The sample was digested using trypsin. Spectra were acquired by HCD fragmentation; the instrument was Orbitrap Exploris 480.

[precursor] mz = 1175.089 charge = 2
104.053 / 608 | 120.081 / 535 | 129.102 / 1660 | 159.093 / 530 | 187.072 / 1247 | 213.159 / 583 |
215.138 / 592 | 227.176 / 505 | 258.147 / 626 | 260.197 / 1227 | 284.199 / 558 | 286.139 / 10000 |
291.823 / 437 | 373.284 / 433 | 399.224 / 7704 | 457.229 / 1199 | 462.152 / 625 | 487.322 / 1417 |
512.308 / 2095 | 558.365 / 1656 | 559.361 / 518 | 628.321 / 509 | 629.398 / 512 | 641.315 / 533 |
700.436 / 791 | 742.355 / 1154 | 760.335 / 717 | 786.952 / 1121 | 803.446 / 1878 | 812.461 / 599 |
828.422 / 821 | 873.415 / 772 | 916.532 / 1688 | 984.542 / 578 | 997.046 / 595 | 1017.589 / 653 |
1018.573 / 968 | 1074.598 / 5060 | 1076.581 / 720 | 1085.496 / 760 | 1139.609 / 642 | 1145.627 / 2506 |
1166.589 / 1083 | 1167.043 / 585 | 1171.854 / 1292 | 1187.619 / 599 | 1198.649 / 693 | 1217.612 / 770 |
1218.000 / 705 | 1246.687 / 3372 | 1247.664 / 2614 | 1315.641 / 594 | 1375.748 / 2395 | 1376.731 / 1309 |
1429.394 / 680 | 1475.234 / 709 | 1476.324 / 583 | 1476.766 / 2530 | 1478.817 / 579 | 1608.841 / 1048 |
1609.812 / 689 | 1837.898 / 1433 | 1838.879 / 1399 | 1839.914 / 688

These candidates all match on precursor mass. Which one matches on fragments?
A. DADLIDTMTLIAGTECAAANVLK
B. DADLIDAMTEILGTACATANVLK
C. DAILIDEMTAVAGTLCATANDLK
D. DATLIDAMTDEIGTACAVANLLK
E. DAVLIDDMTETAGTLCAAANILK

DAVLIDDMTETAGTLCAAANILK, labeled E. Matching b and y ions: 2 for A, 2 for B, 2 for C, 5 for D and 21 for E.

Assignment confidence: 0.99
Ions assigned: 104.053 (imm. M), 129.102 (y1-H2O), 187.072 (b2), 213.159 (int. VL), 215.138 (int. TL), 227.176 (int. LI), 258.147 (a3), 260.197 (y2), 284.199 (int. AVL), 286.139 (b3), 373.284 (y3), 399.224 (b4), 457.229 (int. LIDD), 487.322 (y4), 512.308 (b5), 558.365 (y5), 629.398 (y6), 700.436 (y7), 742.355 (b7), 803.446 (y8), 873.415 (b8), 916.532 (y9), 1017.589 (y10), 1074.598 (y11), 1085.496 (b10-H2O), 1145.627 (y12), 1166.589 (precursor-NH3++), 1246.687 (y13), 1375.748 (y14), 1476.766 (y15), 1837.898 (y18)